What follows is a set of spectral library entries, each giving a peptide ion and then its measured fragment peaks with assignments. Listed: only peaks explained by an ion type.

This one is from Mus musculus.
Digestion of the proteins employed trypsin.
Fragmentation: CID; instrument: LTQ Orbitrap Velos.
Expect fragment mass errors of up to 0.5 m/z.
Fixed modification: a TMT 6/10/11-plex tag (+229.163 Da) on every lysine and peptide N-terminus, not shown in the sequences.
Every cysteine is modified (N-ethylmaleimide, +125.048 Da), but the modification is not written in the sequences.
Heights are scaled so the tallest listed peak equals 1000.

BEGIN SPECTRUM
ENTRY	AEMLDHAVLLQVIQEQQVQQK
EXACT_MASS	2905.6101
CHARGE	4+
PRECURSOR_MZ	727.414
m/z, height, assignment
376.27, 396, y1
504.33, 357, y2
505.39, 91, y2 isotope
548.81, 169, b8++
605.41, 367, b9++
615.34, 102, y3-NH3
632.39, 606, y3
633.37, 166, y3 isotope
662.08, 336, b10++
714.47, 81, y4-NH3
715.42, 50, y4-NH3 isotope
775.59, 860, b12++
789.40, 62, b5
832.28, 1000, b13++
859.50, 111, y5
860.53, 49, y5 isotope
896.12, 583, b14++
960.78, 456, b15++
1024.82, 293, b16++
1088.80, 321, b17++
1138.32, 348, b18++
END SPECTRUM
Posterior probability: 99%

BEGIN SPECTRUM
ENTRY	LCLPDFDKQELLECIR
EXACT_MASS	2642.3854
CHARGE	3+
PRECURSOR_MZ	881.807
m/z, height, assignment
516.36, 70, y3
571.24, 83, b2
656.39, 46, a3
684.42, 108, b3
743.77, 1000, y9++
822.92, 92, b9++
871.43, 93, y6
874.66, 267, y11++
896.42, 246, b5
897.41, 135, b5 isotope
980.88, 203, y13++
1000.34, 154, y7 or b12++
1064.76, 160, b13++
1151.39, 228, y15++
1158.39, 296, b7
1159.54, 168, b7 isotope
1178.95, 109, b14++
1468.75, 49, y9-NH3
END SPECTRUM
Posterior probability: 99%

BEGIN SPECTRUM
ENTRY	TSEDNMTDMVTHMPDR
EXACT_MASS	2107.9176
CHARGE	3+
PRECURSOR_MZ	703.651
m/z, height, assignment
387.15, 350, y3
493.80, 410, y8++
518.23, 644, y4
547.36, 185, b3
551.39, 199, y9++
553.22, 204, b8-H2O++
562.43, 257, b8++
601.90, 380, y10++
655.31, 610, y5
656.15, 204, y5 isotope
662.35, 427, b4
697.75, 446, parent-H2O+++
724.35, 257, y12++
727.91, 212, b11++
756.31, 957, y6
757.23, 222, y6 isotope
776.25, 560, b5
777.35, 182, b5 isotope
782.00, 300, y13++
787.49, 383, b12-H2O++
796.33, 429, b12++
855.38, 547, y7
861.78, 1000, b13++
907.39, 447, b6
908.52, 231, b6 isotope
967.89, 958, b15++
1101.41, 291, y9
1123.42, 706, b8
1202.52, 196, y10
1353.63, 233, b10
END SPECTRUM
Posterior probability: 99%

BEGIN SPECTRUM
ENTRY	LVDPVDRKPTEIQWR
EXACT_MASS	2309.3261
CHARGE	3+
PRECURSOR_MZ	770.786
m/z, height, assignment
442.32, 26, b2
557.37, 353, b3
558.36, 102, b3 isotope
722.02, 178, y9++
868.62, 120, b6 or y12-H2O++
877.78, 1000, y12++
984.84, 55, y14++
END SPECTRUM
Posterior probability: 99%

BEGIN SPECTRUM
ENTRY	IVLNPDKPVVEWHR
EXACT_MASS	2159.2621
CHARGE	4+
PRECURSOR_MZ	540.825
m/z, height, assignment
312.28, 21, y2
343.31, 25, b1
427.36, 121, y8+++
442.35, 187, b2
443.37, 26, b2 isotope
461.92, 573, y7++
498.15, 681, y3 or y10+++
555.45, 173, b3
556.44, 30, b3 isotope
620.04, 1000, b7++
627.31, 114, y4
628.29, 28, y4 isotope
640.55, 282, y8++
669.48, 355, b4
670.43, 125, b4 isotope
697.99, 57, y9++
717.93, 49, b9++
726.33, 218, y5
727.33, 45, y5 isotope
746.41, 456, y10++
767.58, 25, b10++
803.54, 23, y11++
825.42, 45, y6
832.08, 36, b11++
881.47, 37, b6
922.43, 159, y7
923.46, 52, y7 isotope
END SPECTRUM
Posterior probability: 99%